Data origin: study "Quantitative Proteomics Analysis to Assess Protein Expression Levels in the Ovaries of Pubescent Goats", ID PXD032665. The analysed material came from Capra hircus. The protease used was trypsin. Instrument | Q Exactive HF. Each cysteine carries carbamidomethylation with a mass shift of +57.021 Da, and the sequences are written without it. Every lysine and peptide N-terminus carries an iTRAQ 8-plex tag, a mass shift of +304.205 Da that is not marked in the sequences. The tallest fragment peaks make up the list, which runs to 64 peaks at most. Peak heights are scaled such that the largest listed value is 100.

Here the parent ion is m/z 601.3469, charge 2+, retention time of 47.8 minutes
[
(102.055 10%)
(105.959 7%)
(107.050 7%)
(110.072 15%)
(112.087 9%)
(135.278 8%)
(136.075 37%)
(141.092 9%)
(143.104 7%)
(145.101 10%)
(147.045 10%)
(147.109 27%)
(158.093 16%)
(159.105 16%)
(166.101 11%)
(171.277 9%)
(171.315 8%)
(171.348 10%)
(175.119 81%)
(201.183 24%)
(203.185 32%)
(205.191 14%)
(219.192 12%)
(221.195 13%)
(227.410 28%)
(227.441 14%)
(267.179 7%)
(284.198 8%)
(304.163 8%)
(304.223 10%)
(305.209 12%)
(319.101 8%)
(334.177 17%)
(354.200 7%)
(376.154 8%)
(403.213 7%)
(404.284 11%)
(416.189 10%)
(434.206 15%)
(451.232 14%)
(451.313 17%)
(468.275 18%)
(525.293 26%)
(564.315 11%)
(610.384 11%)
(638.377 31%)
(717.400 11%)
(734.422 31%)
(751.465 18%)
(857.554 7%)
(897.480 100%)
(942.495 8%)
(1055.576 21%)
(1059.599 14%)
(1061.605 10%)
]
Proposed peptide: YGLLFER
Assignment confidence: 0.99
Also possible: -
Modifications: only the fixed ones
Elemental formula: C50[13C]7H88N13[15N]O14
Monoisotopic mass: 1200.6810 Da
Explained intensity: 39%
Measured neutral mass: 1200.679 Da
Order not fixed by the main ion series: none
Peak labels: y1 = 175.119; y2 = 304.163; y3 = 451.232; y4 = 564.315; y6 = 734.422; b1 = 468.275; b2 = 525.293; b3 = 638.377; b4 = 751.465; y1-17 = 158.093; y3-17 = 434.206; y6-17 = 717.400; a3 = 610.384; internal GLL = 284.198; immonium E = 102.055; immonium R-17 = 112.087; immonium Y = 136.075